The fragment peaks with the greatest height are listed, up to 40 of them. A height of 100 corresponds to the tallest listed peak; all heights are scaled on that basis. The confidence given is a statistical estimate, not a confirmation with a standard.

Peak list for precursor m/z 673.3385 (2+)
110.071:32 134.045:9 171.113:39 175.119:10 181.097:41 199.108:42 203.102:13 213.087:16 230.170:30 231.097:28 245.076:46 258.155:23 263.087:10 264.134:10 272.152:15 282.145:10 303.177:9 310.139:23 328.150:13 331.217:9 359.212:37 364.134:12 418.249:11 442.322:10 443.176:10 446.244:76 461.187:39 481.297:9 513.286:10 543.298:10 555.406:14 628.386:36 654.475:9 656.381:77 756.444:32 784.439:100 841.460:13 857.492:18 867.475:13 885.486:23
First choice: (tmt)-ESPLQTPTED
Estimated confidence: confident
Other possibilities: -
Matched intensity: 82%; Bonds covered: 9 of 9; From protein: Microtubule-associated protein tau (MAPT, P10636); Location: 45-54; Species: Homo sapiens; Neutral mass: 1344.662 Da; Peptide ends: one end was not made by the enzyme; Residues whose order the peaks leave open: none
Peak assignments: y1 +D 134.045, y2 +E 263.087, y3 +T 364.134, y4 +P 461.187, b1 +(tmt)-E 359.212, b2 +S 446.244, b3 +P 543.298, b4 +L 656.381, b5 +Q 784.439, b6 +T 885.486, y2-18 245.076, y4-18 443.176, b6-18 867.475, a1 331.217, a2 418.249, a4 628.386, a5 756.444, a6 857.492, internal-TP-28 171.113, internal-TP-18 181.097, internal-TP 199.108, internal-TE-28 203.102, internal-TE-18 213.087, internal-TE 231.097, internal-PTE-18 310.139, internal-PTE 328.150, intact tag 230.170

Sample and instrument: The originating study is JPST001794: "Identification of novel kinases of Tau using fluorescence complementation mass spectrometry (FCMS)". Sample: Homo sapiens. Sample conditions: treatment: in vitro phosphorylation by ZAP70. Enzyme: trypsin.